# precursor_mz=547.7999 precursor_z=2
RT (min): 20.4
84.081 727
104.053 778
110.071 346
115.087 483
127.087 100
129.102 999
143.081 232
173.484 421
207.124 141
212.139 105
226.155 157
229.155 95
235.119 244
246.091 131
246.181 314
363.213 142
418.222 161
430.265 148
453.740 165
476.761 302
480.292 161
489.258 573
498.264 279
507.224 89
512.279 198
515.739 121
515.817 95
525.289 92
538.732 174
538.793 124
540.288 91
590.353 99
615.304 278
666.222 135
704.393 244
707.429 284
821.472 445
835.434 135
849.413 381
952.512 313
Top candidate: AAMNARPHKV (prob. 0.99)
PTMs: none | Bonds covered: 7 of 9
Explained peaks:
84.081	imm(K-17)
104.053	imm(M)
110.071	imm(H)
115.087	a2
143.081	b2
207.124	internal-PH-28
229.155	y2-17
235.119	internal-PH
246.091	internal-MN
246.181	y2
363.213	internal-PHK
476.761	y8^2
480.292	y4
489.258	b9^2
512.279	y9^2
538.793	p-18^2
615.304	b6
707.429	y6
821.472	y7
849.413	b8
952.512	y8

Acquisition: The sample comes from Homo sapiens. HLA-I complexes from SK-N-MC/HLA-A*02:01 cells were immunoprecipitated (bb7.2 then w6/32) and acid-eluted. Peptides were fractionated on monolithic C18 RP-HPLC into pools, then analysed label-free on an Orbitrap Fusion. Sample conditions: run type: fraction series; strain: SK-N-MC expressing HLA-A*02:01; material: cells; health: Ewing sarcoma; treatment: interferon gamma; dose: 100 IU/mL; time: 24 h; extract: HLA class I peptides (bb7.2 immunoprecipitation); fraction: 9. Enzyme field: none; sample not digested. Instrument used: Orbitrap Fusion. Fragmentation used: HCD.